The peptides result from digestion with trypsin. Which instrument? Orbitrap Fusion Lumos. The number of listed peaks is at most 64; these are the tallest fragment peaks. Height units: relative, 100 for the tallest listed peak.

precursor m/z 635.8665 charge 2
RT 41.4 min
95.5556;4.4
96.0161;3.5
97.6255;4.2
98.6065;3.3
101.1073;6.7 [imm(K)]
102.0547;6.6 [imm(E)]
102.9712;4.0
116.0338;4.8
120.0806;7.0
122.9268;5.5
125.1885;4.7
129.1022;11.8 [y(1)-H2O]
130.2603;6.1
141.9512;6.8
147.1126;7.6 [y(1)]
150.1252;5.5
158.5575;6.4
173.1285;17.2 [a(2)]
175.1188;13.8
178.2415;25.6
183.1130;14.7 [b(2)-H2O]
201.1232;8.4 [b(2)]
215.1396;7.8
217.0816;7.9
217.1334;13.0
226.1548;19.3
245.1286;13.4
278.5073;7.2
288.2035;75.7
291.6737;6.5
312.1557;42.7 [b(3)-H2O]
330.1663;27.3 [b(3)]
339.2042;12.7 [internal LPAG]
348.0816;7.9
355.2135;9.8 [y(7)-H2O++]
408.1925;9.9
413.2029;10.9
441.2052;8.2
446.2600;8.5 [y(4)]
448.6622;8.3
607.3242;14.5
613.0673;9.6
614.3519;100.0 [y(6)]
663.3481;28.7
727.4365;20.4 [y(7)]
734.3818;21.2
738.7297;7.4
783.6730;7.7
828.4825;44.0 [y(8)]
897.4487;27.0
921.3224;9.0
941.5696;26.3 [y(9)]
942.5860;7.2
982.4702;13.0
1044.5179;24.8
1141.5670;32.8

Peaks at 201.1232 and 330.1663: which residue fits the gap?
The separation is 129.0431, consistent with glutamate (E) at residue mass 129.0426.

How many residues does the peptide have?
12 residues in total.

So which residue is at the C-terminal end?
Lysine, i.e. K.

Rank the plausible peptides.
* LSEITLPAGLEK - secure, 99%
Looks chimeric with: KPFYAPYDIR/2 at m/z 635.33, with 175.1188 y(1); 226.1548 b(2); 288.2035 y(2); 607.3242 b(5); 663.3481 y(5); 734.3818 y(6); 897.4487 y(7); 982.4702 b(8); 1044.5179 y(8); 1141.5670 y(9)